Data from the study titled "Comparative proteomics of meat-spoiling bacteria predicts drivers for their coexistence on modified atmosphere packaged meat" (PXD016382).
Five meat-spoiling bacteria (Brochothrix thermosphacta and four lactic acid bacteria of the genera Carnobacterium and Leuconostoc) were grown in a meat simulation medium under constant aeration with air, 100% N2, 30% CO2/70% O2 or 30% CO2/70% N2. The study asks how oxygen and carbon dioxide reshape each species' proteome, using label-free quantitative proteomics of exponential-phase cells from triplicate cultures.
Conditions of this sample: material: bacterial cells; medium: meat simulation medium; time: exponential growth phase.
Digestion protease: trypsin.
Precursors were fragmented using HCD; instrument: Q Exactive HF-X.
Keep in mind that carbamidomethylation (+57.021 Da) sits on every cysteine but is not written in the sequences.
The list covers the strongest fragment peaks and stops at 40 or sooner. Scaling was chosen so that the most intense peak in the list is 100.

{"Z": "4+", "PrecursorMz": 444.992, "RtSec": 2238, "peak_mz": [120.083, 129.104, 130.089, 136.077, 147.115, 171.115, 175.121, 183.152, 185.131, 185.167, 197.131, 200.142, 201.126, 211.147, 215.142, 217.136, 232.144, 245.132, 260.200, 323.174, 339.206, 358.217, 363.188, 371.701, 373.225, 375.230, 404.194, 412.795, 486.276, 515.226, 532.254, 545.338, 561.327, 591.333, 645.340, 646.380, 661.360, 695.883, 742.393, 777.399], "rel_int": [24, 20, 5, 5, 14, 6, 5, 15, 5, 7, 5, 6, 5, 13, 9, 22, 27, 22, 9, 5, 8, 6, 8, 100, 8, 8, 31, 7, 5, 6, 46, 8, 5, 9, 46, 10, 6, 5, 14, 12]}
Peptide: LDGTLEKLDDTDSKVK, probability 60%; else another sequence or form, probability 40%
Measured neutral mass: 1775.939 Da
Fragment ions: [(130.089, "y1-NH3"), (147.115, "y1"), (201.126, "a2"), (695.883, "y12^2")]